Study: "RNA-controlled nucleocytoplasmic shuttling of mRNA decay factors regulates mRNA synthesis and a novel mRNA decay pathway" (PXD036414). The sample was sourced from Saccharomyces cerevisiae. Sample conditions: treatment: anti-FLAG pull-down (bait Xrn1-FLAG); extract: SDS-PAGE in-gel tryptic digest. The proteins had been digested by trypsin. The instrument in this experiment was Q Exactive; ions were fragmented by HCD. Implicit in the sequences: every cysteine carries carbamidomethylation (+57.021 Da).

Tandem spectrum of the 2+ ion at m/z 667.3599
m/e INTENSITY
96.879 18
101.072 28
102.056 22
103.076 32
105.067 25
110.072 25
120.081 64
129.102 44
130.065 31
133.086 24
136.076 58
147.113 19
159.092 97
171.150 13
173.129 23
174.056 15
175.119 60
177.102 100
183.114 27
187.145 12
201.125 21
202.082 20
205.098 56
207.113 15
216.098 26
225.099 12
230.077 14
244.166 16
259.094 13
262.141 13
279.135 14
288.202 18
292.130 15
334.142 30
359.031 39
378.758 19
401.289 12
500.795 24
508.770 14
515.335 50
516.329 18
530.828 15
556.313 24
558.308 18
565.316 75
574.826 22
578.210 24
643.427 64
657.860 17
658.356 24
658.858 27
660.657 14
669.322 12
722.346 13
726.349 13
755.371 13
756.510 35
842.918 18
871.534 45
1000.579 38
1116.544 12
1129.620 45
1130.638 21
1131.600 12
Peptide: GFEEDIKNIIR (99%)
Modifications: none | Molecular formula: C59H96N16O19 | Mass error: +1.1 ppm | Share of listed intensity explained: 48% | Protein match: ATP-dependent RNA helicase DBP3 (DBP3, P20447) | Location: 271-281 | Order not fixed by the main ion series: G1-F2
Peak annotations:
ion	m/z
imm(E)	102.056
imm(F)	120.081
y1	175.119
a2	177.102
b2	205.098
int(EE)	259.094
y2	288.202
b3	334.142
y6^2	378.758
y3	401.289
y8^2	500.795
y4	515.335
y9-H2O^2	556.313
y9^2	565.316
b5	578.210
y5	643.427
precursor-H2O^2	658.356
precursor-NH3^2	658.858
y6	756.510
y7	871.534
y8	1000.579
y9	1129.620